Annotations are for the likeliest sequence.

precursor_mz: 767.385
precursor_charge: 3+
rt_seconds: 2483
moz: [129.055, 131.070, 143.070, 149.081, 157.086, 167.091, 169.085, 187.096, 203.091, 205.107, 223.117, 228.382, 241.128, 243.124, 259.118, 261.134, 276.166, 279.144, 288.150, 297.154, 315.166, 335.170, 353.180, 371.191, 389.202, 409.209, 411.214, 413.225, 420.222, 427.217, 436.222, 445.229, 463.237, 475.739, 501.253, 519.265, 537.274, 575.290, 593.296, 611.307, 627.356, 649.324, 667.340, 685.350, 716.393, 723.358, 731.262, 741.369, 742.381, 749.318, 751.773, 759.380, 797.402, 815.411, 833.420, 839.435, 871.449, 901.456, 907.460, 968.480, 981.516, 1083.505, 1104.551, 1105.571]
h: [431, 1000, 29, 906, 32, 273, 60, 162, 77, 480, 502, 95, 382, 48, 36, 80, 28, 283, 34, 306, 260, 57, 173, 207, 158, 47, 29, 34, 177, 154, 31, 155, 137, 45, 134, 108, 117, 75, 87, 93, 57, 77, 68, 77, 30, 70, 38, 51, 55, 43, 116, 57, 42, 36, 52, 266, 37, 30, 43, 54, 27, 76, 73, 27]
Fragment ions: 276.166 [y2]; 413.225 [y3]; 627.356 [y5]; 742.381 [y6]; 839.435 [y7]; 420.222 [y7^2+]; 968.480 [y8]; 1083.505 [y9]; 716.393 [b8]; 1104.551 [b12]; 411.214 [y7-H2O^2+]; 475.739 [y8-H2O^2+]; 871.449 [b10-NH3]
Top hit: SGTSVGKVTATDLDEPDTLHTR
Conf.: high, 90%
Theoretical neutral mass: 2299.1292 Da
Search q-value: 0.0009
Protein's organism: Homo sapiens
Precursor neutral mass: 2299.133 Da

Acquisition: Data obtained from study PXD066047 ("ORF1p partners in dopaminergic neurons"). The study's record names Homo sapiens and Mus musculus. Sample details: material: differentiated dopaminergic neurons. The protease used was trypsin. The mass spectrometer used was Orbitrap Exploris 480, with HCD as the fragmentation method.